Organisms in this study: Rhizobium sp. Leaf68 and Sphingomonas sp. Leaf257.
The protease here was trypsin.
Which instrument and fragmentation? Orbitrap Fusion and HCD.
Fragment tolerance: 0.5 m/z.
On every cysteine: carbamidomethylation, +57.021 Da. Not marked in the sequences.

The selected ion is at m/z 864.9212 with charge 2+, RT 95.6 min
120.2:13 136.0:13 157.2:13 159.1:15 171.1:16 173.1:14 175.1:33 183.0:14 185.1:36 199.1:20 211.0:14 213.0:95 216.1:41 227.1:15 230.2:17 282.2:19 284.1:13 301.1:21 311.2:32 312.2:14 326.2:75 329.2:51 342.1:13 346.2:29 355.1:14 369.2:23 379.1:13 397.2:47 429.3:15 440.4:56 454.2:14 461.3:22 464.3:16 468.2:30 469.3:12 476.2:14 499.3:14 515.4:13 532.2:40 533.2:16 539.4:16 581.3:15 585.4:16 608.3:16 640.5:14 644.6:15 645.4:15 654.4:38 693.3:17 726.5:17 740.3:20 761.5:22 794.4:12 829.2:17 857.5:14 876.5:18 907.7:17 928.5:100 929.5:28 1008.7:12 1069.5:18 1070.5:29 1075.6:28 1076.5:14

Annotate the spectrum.
175.1 is y1 +R, 346.2 is y3 +NG, 461.3 is y4 +D, 532.2 is y5 +A, 645.4 is y6 +I, 928.5 is y8 +PW, 1075.6 is y9 +F, 213.0 is b2 +PD, 326.2 is b3 +L, 397.2 is b4 +A, 468.2 is b5 +A, 539.4 is b6 +A, 654.4 is b7 +D, 157.2 is y1-H2O, 185.1 is a2, 369.2 is a4, 120.2 is imm. F, 159.1 is imm. W, 469.3 is b5 13C, 533.2 is y5 13C, 929.5 is y8 13C, 1076.5 is y9 13C

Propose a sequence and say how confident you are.
PDLAAADFPWIADNGR [confident]

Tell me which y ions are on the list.
y1, y3, y4, y5, y6, y8 and y9.

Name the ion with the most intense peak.
The peak at m/z 928.5 comes from y8, that is, the last 8 residues (PWIADNGR), charge 1+.